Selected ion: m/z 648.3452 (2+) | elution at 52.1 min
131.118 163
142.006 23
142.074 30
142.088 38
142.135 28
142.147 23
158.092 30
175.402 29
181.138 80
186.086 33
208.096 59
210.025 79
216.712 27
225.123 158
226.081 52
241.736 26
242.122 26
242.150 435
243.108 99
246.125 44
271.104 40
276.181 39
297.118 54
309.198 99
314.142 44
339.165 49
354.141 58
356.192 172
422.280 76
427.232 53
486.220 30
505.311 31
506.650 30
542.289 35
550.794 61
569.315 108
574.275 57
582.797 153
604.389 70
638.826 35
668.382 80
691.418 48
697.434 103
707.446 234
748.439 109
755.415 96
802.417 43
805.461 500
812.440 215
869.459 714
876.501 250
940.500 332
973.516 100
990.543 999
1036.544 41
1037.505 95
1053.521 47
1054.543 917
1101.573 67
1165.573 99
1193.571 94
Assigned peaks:
* 181.138 = y1
* 309.198 = y2
* 422.280 = y3
* 569.315 = y4
* 668.382 = y5
* 755.415 = y6
* 812.440 = y7
* 869.459 = y8
* 940.500 = y9
* 1054.543 = y10
* 242.150 = b2
* 356.192 = b3
* 427.232 = b4
* 604.389 = y5-CH4SO
* 691.418 = y6-CH4SO
* 748.439 = y7-CH4SO
* 805.461 = y8-CH4SO
* 876.501 = y9-CH4SO
* 990.543 = y10-CH4SO
* 1037.505 = y10-NH3
* 1165.573 = y11-NH3
* 582.797 = y11-H2O^2+
* 225.123 = b2-NH3
* 339.165 = b3-NH3
* 158.092 = internal NA-CO
* 186.086 = internal NA
* 243.108 = internal QN
ID: IQNAGGSVM(ox)IQR(+6)
Confidence: 0.99
Theoretical neutral mass: 1294.6759 Da
Intensity explained: 76%
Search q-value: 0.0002
Neutral mass: 1294.676 Da

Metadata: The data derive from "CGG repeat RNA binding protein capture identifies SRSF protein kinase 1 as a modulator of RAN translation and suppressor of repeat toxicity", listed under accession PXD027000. Sample origin: Homo sapiens. Proteolysis: trypsin. The instrument in this experiment was Orbitrap Fusion; ions were fragmented by HCD.